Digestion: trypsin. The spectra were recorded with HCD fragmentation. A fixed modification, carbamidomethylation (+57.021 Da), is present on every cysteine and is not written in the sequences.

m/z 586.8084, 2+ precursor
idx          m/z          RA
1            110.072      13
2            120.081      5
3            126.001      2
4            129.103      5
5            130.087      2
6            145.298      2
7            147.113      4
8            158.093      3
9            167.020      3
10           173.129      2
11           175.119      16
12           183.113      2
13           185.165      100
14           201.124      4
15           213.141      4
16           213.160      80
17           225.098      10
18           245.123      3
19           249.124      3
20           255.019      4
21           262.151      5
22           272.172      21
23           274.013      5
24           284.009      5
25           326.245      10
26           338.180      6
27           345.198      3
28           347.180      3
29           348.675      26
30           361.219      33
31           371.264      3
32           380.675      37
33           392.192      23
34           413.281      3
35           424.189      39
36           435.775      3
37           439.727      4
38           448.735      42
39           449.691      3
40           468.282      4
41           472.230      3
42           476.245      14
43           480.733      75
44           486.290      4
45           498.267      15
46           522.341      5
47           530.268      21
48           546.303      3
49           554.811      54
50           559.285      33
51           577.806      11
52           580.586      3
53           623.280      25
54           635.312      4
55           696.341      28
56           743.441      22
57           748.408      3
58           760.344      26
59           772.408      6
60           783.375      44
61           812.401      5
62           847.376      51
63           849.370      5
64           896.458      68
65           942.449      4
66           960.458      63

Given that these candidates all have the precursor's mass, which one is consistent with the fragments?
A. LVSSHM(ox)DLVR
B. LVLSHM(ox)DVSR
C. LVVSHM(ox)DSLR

Choose B, LVLSHM(ox)DVSR. The b and y ion matches total 5 for A, 16 for B and 5 for C.

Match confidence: near certain
Explained peaks: 110.072 = immonium H; 158.093 = y1-NH3; 173.129 = LS-CO internal; 175.119 = y1; 183.113 = LS-H2O internal; 185.165 = a2; 201.124 = LS internal; 213.160 = b2; 225.098 = SH internal; 245.123 = y2-NH3; 262.151 = y2; 326.245 = b3; 348.675 = y6-CH4SO^2; 361.219 = y3; 380.675 = y6^2; 392.192 = y7-CH4SO^2; 413.281 = b4; 424.189 = y7^2; 448.735 = y8-CH4SO^2; 476.245 = y4; 480.733 = y8^2; 498.267 = y9-CH4SO^2; 530.268 = y9^2; 554.811 = prec-CH4SO^2; 559.285 = y5-CH4SO; 577.806 = prec-H2O^2; 623.280 = y5; 696.341 = y6-CH4SO; 760.344 = y6; 783.375 = y7-CH4SO; 812.401 = b7; 847.376 = y7; 896.458 = y8-CH4SO; 942.449 = y8-H2O; 960.458 = y8